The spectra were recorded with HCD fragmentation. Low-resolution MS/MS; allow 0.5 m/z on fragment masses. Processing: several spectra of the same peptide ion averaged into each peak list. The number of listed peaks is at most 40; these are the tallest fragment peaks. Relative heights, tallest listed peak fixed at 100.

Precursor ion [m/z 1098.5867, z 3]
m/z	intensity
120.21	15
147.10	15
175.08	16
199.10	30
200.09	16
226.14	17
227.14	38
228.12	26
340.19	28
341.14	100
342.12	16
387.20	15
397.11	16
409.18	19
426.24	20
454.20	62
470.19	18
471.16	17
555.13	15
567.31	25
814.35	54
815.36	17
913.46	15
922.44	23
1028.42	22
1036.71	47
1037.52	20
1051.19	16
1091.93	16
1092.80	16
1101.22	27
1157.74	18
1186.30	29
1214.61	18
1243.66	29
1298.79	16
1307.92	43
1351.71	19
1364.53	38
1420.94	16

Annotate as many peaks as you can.
y1 +K at 147.10 | y7 at 814.35 | y8 +V at 913.46 | y9 +D at 1028.42 | y10 +W at 1214.61 | y11 +H at 1351.71 | y17 2+ at 1036.71 | y18 2+ +E at 1101.22 | y19 2+ +I at 1157.74 | y20 2+ +G at 1186.30 | y22 2+ +EN at 1307.92 | y23 2+ +L at 1364.53 | y24 2+ +L at 1420.94 | b2 +LI at 227.14 | b3 +N at 341.14 | b4 +L at 454.20 | b5 +L at 567.31 | y3-H2O at 387.20 | y18-H2O 2+ at 1091.93 | y22-H2O 2+ at 1298.79 | a2 at 199.10 | a4 at 426.24 | immonium F at 120.21 | y7 13C at 815.36

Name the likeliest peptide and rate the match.
LINLLLENGIEPYVTIFHWDVPQALEEK
Estimated confidence: very strong, 99%

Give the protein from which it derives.
4-hydroxy-7-methoxy-3-oxo-3,4-dihydro-2H-1,4-benzoxazin-2-yl glucoside beta-D-glucosidase 1, chloroplastic (GLU1, P49235), residues 179 to 206; number of other genes with the same peptide: 1.

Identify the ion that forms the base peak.
The annotation at m/z 341.14 is b3, which stands for the first 3 residues (LIN), charge 1+.

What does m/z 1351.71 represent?
The peak at m/z 1351.71 is y11: the last 11 residues (HWDVPQALEEK), charge 1+.

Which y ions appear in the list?
y1, y7, y8, y9, y10, y11, y17, y18, y19, y20, y22, y23 and y24.